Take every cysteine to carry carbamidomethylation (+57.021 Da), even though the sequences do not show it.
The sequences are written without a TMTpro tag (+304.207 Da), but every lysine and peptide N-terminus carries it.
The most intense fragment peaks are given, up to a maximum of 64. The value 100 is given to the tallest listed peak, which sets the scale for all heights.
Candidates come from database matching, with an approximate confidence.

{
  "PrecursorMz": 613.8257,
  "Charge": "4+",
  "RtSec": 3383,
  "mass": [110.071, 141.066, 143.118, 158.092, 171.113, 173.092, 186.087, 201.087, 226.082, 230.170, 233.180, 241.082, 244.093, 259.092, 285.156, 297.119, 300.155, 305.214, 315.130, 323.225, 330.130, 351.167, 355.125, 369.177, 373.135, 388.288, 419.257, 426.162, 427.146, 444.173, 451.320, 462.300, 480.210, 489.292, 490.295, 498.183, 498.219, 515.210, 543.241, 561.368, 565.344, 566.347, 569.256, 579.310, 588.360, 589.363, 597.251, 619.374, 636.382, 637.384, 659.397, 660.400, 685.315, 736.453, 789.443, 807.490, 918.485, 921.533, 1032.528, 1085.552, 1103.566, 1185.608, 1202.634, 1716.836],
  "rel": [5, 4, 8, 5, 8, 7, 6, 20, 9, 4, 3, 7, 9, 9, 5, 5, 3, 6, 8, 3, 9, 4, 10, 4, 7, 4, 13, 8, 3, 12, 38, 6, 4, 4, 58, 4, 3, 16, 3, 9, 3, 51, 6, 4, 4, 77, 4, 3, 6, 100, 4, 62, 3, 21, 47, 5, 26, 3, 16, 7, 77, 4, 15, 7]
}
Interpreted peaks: 451.320 y1 | 566.347 y2 | 637.384 y3 | 736.453 y4 | 807.490 y5 | 921.533 y6 | 419.257 b1 | 490.295 b2 | 589.363 b3 | 660.400 b4 | 789.443 b5 | 918.485 b6 | 1032.528 b7 | 1103.566 b8 | 1202.634 b9 | 1716.836 b14 | 619.374 y3-H2O | 1085.552 b8-H2O | 1185.608 b9-NH3 | 462.300 a2 | 561.368 a3 | 143.118 int AV-CO | 158.092 int NA-CO | 171.113 int AV | 173.092 int AE-CO | 186.087 int NA | 201.087 int AE | 226.082 int EN-H2O | 241.082 int EE-H2O | 244.093 int EN | 259.092 int EE | 285.156 int NAV | 297.119 int ENA-H2O | 300.155 int VAE | 315.130 int ENA | 330.130 int AEE | 355.125 int EEN-H2O | 373.135 int EEN | 444.173 int AEEN | 305.214 cleaved tag
Top hit: NAVAEENAVAEENAVADK
ID confidence: almost certain
Also possible: nothing close
Formula: C91[13C]14H172N24[15N]4O38 | Precursor error: -0.1 ppm | Bonds covered: 15 of 17 | From protein: Outer kinetochore KNL1 complex subunit ZWINT (Zwint, Q8VIL3) | Order taken from the database: A10-E12

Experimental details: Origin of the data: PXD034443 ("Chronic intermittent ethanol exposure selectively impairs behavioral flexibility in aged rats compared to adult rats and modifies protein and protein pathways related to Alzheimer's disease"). The sample is from Rattus norvegicus. Recorded for this sample: material: hippocampus; time: aged (70 weeks old at start); tmt mix: ethanol gavage and water gavage rats; fraction: 7. Digest: trypsin. Source instrument: Q Exactive HF.